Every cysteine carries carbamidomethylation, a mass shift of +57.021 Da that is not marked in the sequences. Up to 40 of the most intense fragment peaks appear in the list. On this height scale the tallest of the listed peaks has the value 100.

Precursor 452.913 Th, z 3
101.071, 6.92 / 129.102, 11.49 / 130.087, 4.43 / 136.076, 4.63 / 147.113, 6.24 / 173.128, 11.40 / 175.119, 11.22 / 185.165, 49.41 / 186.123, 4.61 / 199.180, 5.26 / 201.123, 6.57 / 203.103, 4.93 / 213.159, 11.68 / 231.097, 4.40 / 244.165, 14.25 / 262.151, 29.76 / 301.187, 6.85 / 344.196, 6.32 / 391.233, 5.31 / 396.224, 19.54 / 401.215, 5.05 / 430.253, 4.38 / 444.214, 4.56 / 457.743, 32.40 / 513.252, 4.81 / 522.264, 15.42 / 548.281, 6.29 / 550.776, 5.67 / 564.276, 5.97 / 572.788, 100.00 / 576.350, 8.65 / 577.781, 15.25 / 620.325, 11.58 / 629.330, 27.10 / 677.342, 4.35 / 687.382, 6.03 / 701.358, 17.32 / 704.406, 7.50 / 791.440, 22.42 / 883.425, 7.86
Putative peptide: VLTEGRPVNESR, almost certain, 99%
Modified residues: none
Elemental formula: C56H97N19O20
Calculated monoisotopic mass: 1355.7157 Da
Share of listed intensity explained: 60%
Bonds covered: 7 of 11
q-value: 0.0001
Organism: Toxoplasma gondii
Observed mass: 1355.717 Da
Residues the ladder does not order: G5-R6, P7-E10
Ion assignments: 175.12 y1, 185.17 a2, 203.10 int(TE-CO), 213.16 b2, 231.10 int(TE), 262.15 y2, 457.74 y8++, 522.26 y9++, 564.28 y10-NH3++, 572.79 y10++, 620.33 y11-H2O++, 629.33 y11++, 701.36 y6

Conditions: The sample is from Toxoplasma gondii GT1. The proteins were cleaved with trypsin. Instrument: Q Exactive Plus.